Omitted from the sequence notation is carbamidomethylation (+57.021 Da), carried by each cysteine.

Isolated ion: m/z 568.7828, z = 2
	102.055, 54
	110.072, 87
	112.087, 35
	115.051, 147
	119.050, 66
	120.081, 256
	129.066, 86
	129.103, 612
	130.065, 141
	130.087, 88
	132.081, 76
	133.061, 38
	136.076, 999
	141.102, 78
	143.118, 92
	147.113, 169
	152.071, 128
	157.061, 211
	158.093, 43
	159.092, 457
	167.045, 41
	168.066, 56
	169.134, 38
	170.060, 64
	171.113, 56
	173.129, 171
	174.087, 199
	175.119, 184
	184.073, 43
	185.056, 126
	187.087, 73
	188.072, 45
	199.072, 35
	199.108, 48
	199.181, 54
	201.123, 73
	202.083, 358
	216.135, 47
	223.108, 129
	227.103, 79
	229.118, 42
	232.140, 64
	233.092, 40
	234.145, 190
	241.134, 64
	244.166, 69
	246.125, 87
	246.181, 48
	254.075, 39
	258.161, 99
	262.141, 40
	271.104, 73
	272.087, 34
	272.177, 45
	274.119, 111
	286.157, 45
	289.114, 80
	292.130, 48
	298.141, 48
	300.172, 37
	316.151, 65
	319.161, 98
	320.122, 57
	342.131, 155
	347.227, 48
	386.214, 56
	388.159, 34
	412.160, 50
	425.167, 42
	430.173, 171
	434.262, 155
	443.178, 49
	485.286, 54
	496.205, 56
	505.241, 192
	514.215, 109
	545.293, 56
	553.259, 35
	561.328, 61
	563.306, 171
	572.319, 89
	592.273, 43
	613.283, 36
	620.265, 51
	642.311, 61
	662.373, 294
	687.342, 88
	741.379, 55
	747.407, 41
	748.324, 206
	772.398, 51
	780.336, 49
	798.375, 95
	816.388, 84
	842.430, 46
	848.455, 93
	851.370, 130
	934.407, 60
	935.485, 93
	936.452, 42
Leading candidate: SNSWVESISK, probability 99%
Precursor error: +0.1 ppm
Explained intensity: 34%
Cleavages seen: 8 of 9
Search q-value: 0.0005
Ions assigned: 147.113 y1, 234.145 y2, 347.227 y3, 434.262 y4, 563.306 y5, 662.373 y6, 848.455 y7, 935.485 y8, 202.083 b2, 289.114 b3, 129.103 y1-H2O, 130.087 y1-NH3, 216.135 y2-H2O, 545.293 y5-H2O, 184.073 b2-H2O, 185.056 b2-NH3, 271.104 b3-H2O, 272.087 b3-NH3, 174.087 a2, 298.141 internal VES-H2O, 316.151 internal VES, 388.159 internal NSW, 102.055 E immonium, 159.092 W immonium

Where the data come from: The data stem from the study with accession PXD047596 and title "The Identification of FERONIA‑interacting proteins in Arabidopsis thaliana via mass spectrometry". Material from Arabidopsis thaliana was analysed. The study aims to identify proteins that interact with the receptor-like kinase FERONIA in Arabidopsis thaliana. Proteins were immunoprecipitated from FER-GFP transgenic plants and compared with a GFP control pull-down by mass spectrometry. Proteins were subjected to digestion with trypsin. Instrument and fragmentation method: Q Exactive HF-X, HCD.